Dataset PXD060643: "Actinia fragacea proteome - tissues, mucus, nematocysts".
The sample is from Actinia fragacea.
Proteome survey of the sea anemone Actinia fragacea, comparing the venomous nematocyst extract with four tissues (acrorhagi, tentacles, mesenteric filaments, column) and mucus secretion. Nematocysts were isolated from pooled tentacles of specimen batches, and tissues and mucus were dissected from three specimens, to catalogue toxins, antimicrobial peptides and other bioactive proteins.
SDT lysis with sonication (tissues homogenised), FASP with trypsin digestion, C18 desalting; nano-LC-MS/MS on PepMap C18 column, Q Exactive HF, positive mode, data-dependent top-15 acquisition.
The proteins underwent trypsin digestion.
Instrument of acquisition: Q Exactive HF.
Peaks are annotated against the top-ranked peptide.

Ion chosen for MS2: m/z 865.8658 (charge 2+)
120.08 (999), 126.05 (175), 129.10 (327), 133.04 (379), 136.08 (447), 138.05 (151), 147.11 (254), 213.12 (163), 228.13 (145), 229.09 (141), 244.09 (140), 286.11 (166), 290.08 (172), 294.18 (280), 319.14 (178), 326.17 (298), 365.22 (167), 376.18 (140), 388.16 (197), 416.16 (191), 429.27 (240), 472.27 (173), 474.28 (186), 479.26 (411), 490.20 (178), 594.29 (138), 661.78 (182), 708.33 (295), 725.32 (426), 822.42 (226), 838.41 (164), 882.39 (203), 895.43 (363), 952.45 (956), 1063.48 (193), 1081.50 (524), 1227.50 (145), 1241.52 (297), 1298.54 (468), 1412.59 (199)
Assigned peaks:
147.11 y1
294.18 y2
365.22 y3
479.26 y4
594.29 y5
725.32 y6
838.41 y7
895.43 y8
952.45 y9
1081.50 y10
1241.52 y11
1298.54 y12
1412.59 y13
319.14 b3
490.20 b5
129.10 y1-H2O
1063.48 y10-H2O
416.16 b4-NH3
228.13 internal GGL
229.09 internal NN
244.09 internal EGG
286.11 internal GNN
290.08 internal C(cam)E
120.08 immonium F
133.04 immonium C(cam)
Match: FGNNGC(cam)EGGLMDNAFK (99%)
Modified residues: carbamidomethylation on C6
Formula: C72H107N21O25S2
Theoretical neutral mass: 1729.7188 Da
Precursor mass error: -1.0 ppm
Matched intensity: 71%
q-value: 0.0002
Precursor neutral mass: 1729.717 Da